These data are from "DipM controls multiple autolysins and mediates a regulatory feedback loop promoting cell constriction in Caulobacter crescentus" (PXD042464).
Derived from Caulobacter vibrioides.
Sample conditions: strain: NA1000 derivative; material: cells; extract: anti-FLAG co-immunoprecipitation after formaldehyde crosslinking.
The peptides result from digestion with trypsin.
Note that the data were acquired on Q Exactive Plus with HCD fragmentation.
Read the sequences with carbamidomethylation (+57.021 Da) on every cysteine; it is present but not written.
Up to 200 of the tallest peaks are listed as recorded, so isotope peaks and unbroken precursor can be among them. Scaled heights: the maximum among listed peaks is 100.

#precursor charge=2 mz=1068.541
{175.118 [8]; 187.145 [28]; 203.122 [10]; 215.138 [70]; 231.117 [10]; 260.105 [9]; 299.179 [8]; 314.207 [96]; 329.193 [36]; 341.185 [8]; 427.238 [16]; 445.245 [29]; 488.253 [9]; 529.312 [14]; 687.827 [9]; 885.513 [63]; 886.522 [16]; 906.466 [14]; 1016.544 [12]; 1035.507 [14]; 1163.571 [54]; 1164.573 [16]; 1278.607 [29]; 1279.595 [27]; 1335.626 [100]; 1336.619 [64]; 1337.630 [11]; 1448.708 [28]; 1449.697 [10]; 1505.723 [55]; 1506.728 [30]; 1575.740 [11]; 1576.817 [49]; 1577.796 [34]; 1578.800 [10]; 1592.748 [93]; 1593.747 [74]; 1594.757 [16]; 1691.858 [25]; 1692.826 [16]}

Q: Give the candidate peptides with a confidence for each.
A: TLVMVSGLGDGAETFETVGPR, very high

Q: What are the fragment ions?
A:
1335.626: y13
314.207: b3
1592.748: y16
1593.747: y16 13C
215.138: b2
1336.619: y13 13C
1505.723: y15
1163.571: y11
329.193: y3
1506.728: y15 13C
445.245: b4
1278.607: y12
1448.708: y14
187.145: a2
1594.757: y16 13C2
427.238: b4-H2O
1164.573: y11 13C
529.312: y5
906.466: y8
1035.507: y9
1337.630: y13 13C2
1575.740: y16-NH3
231.117: internal VM
203.122: internal VM-CO
175.118: y1

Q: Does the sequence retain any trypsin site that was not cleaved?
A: No missed cleavages.

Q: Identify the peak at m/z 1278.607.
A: The peak at m/z 1278.607 is assigned to y12, which represents the last 12 residues (DGAETFETVGPR), charge 1+.

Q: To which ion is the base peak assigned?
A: m/z 1335.626 is labelled y13, which refers to the last 13 residues (GDGAETFETVGPR), charge 1+.

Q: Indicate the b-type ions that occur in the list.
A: b2, b3 and b4.